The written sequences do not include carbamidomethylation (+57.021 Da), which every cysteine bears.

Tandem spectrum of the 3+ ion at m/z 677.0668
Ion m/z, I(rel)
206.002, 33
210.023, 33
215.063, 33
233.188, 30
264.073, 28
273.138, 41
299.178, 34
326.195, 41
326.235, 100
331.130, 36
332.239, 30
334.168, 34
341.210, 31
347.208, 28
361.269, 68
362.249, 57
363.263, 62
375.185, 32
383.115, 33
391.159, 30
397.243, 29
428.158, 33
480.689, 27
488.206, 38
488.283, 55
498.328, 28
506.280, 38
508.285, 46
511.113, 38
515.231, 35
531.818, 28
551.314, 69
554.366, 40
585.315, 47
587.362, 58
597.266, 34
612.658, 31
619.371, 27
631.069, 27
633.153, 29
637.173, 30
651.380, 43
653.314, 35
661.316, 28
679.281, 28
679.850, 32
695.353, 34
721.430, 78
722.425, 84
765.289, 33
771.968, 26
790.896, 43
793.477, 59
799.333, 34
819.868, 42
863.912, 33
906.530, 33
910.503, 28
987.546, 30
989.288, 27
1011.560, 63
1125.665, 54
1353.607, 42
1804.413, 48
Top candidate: IGAVFVPVGGGGLIAGIGAYLK
How sure: 0.60
Assignments: b5 at 488.283; y5 at 551.314; b6 at 587.362; y7 at 721.430; b12 at 1011.560

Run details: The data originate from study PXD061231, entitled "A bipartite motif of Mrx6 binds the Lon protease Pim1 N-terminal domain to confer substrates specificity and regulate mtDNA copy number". Derived from Saccharomyces cerevisiae. Recorded for this sample: material: mitochondria. Cleaved with trypsin. Mass spectrometer used: impact II. Charge deconvolution was applied to those fragments whose charge was readable.